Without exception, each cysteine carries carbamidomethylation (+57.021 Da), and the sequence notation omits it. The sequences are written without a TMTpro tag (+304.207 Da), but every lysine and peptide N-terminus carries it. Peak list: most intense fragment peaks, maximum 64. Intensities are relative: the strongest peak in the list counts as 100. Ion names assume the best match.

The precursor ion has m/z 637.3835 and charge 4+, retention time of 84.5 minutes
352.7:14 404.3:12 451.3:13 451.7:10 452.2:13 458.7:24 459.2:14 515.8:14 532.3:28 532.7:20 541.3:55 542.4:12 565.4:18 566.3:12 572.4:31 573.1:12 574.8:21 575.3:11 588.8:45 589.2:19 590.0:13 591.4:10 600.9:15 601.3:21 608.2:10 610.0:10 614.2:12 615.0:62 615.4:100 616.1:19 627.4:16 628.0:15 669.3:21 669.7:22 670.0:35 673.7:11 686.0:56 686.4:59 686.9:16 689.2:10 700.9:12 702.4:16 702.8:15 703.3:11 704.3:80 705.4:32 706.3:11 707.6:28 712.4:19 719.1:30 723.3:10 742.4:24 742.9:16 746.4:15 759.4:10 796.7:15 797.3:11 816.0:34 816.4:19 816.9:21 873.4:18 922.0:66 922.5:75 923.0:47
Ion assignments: 451.3 (y1), 746.4 (y4), 572.4 (y7++), 686.0 (y9++), 742.4 (y10++), 816.0 (y11++), 873.4 (y12++), 922.5 (y13++), 615.4 (y13+++), 404.3 (b1), 541.3 (b2), 704.3 (b3), 588.8 (b7++), 702.4 (b9++), 542.4 (b2 M+1), 705.4 (b3 M+1)
Peptide: VHYPDFLVQIQRPVVK
Posterior probability: 0.99
Other contenders: none close
Mods: only the fixed ones
Mass error: +0.7 ppm
Explained intensity: 40%
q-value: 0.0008
Precursor neutral mass: 2545.505 Da
Stretches of unproven order: V8-Q9, I10-R12, P13-V15

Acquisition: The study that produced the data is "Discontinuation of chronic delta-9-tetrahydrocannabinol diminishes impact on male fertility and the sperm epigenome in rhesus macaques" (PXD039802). Source species: Macaca mulatta. Seminal fluid proteins digested on S-Trap micro with trypsin, labelled with TMTpro 18-plex in two plexes with pooled references; 2D reversed-phase fractionation (20 fractions), 140-min LC, Orbitrap Fusion SPS-MS3. Enzymatic digestion was performed using trypsin. The spectra were recorded on Orbitrap Fusion. MS2 resolution: low (0.5 m/z tolerance).